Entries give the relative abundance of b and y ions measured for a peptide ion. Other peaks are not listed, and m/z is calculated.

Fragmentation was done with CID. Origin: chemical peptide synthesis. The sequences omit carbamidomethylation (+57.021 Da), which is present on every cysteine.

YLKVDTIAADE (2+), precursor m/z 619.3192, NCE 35
-----
pk 263.087 3999 [y(2)]
pk 277.155 1100 [b(2)]
pk 334.124 1400 [y(3)]
pk 405.162 4099 [y(4)]
pk 452.761 800 [b(8) 2+]
pk 481.245 400 [y(9) 2+]
pk 488.279 1200 [b(9) 2+]
pk 504.318 1100 [b(4)]
pk 518.246 900 [y(5)]
pk 537.787 800 [y(10) 2+]
pk 545.793 6802 [b(10) 2+]
pk 720.393 1300 [b(6)]
pk 734.320 700 [y(7)]
pk 833.477 10000 [b(7)]
pk 904.514 4299 [b(8)]
pk 961.484 4299 [y(9)]
pk 975.551 6899 [b(9)]
pk 1074.568 500 [y(10)]
pk 1090.578 3101 [b(10)]
-----

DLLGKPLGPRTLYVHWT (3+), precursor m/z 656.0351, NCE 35
-----
pk 229.118 400 [b(2)]
pk 306.145 700 [y(2)]
pk 342.202 200 [b(3)]
pk 399.224 200 [b(4)]
pk 443.204 300 [y(3)]
pk 542.272 300 [y(4)]
pk 574.843 300 [b(11) 2+]
pk 705.336 100 [y(5)]
pk 712.917 300 [b(13) 2+]
pk 720.393 2300 [y(12) 2+]
pk 762.451 3000 [b(14) 2+]
pk 784.441 400 [y(13) 2+]
pk 812.952 3101 [y(14) 2+]
pk 818.420 400 [y(6)]
pk 830.980 10000 [b(15) 2+]
pk 869.494 1600 [y(15) 2+]
-----

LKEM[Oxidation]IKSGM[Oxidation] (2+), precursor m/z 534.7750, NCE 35
-----
pk 166.053 600 [y(1)]
pk 223.075 400 [y(2)]
pk 242.186 3501 [b(2)]
pk 310.107 1400 [y(3)]
pk 371.229 1899 [b(3)]
pk 423.741 200 [b(7) 2+]
pk 438.202 2900 [y(4)]
pk 452.252 400 [b(8) 2+]
pk 478.233 6099 [y(8) 2+]
pk 518.264 1200 [b(4)]
pk 551.286 1899 [y(5)]
pk 631.348 1600 [b(5)]
pk 698.321 2300 [y(6)]
pk 759.443 1600 [b(6)]
pk 827.364 10000 [y(7)]
pk 846.475 300 [b(7)]
pk 903.497 700 [b(8)]
pk 955.459 100 [y(8)]
-----

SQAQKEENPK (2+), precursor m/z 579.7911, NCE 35
-----
pk 216.098 4614 [b(2)]
pk 244.166 4460 [y(2)]
pk 287.135 2615 [b(3)]
pk 358.208 2922 [y(3)]
pk 372.698 461 [y(6) 2+]
pk 415.194 1230 [b(4)]
pk 436.727 308 [y(7) 2+]
pk 472.246 9844 [y(8) 2+]
pk 487.251 4153 [y(4)]
pk 506.738 461 [b(9) 2+]
pk 536.275 1384 [y(9) 2+]
pk 543.289 769 [b(5)]
pk 616.294 5386 [y(5)]
pk 672.331 2615 [b(6)]
pk 744.389 6768 [y(6)]
pk 801.374 2769 [b(7)]
pk 872.447 3691 [y(7)]
pk 915.417 6309 [b(8)]
pk 943.484 10000 [y(8)]
pk 1012.469 923 [b(9)]
-----

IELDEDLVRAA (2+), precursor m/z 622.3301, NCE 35
-----
pk 243.134 3101 [b(2)]
pk 265.176 400 [y(5) 2+]
pk 317.193 4500 [y(3)]
pk 356.218 1200 [b(3)]
pk 387.211 400 [y(7) 2+]
pk 416.262 2300 [y(4)]
pk 471.245 1000 [b(4)]
pk 501.267 1700 [y(9) 2+]
pk 529.346 1700 [y(5)]
pk 542.288 10000 [b(9) 2+]
pk 565.788 900 [y(10) 2+]
pk 577.806 3701 [b(10) 2+]
pk 600.288 2200 [b(5)]
pk 644.373 2100 [y(6)]
pk 715.314 1600 [b(6)]
pk 773.415 1600 [y(7)]
pk 828.399 1200 [b(7)]
pk 888.442 3201 [y(8)]
pk 927.467 2900 [b(8)]
pk 1001.526 7500 [y(9)]
pk 1083.568 1500 [b(9)]
pk 1130.569 500 [y(10)]
-----

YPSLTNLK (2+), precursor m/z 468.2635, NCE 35
-----
pk 147.113 200 [y(1)]
pk 260.197 100 [y(2)]
pk 261.123 2500 [b(2)]
pk 348.155 200 [b(3)]
pk 374.240 100 [y(3)]
pk 386.732 10000 [y(7) 2+]
pk 475.287 900 [y(4)]
pk 588.372 700 [y(5)]
pk 675.404 6201 [y(6)]
pk 676.330 2100 [b(6)]
pk 772.456 2200 [y(7)]
pk 789.414 200 [b(7)]
-----